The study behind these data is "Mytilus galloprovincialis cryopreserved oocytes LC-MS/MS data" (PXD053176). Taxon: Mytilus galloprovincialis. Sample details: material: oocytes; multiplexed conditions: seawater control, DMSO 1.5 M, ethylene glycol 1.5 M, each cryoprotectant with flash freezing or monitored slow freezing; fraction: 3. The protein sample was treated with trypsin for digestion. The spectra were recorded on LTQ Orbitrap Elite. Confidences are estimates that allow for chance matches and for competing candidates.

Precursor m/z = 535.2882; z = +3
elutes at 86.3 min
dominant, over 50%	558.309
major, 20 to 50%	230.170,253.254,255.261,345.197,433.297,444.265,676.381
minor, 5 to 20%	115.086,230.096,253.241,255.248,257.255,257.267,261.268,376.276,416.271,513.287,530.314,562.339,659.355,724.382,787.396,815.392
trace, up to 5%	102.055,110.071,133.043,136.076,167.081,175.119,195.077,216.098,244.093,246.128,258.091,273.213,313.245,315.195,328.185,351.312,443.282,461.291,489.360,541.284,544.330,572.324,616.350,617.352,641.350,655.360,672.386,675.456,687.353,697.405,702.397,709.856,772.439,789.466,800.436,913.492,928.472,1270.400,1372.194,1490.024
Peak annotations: Imm-E (102.055) | Imm-C(cam) (133.043) | int NE-CO (216.098) | int PC[Carbamidomethyl]-CO (230.096) | tag ion (230.170) | int NE (244.093) | int PC[Carbamidomethyl] (258.091) | b1 (345.197) | y1 (376.276) | a2 (416.271) | y2 (433.297) | b2 (444.265) | a3 (530.314) | b3-NH3 (541.284) | y3-H2O (544.330) | b3 (558.309) | y3 (562.339) | b4 (655.360) | y4-NH3 (659.355) | y4 (676.381) | y5-NH3 (772.439) | a5 (787.396) | y5 (789.466) | b5 (815.392) | b6 (928.472)
Peptide matches:
#1 [TMT6plex]-DVNPC[Carbamidomethyl]INEGK[TMT6plex], probability 99%
PTMs: a TMT 6/10/11-plex tag on the N-terminus, carbamidomethylation on C5 and a TMT 6/10/11-plex tag on K10; Theoretical neutral mass: 1602.8441 Da; Backbone bonds with an ion: 9 of 9; Taxon: Mytilus galloprovincialis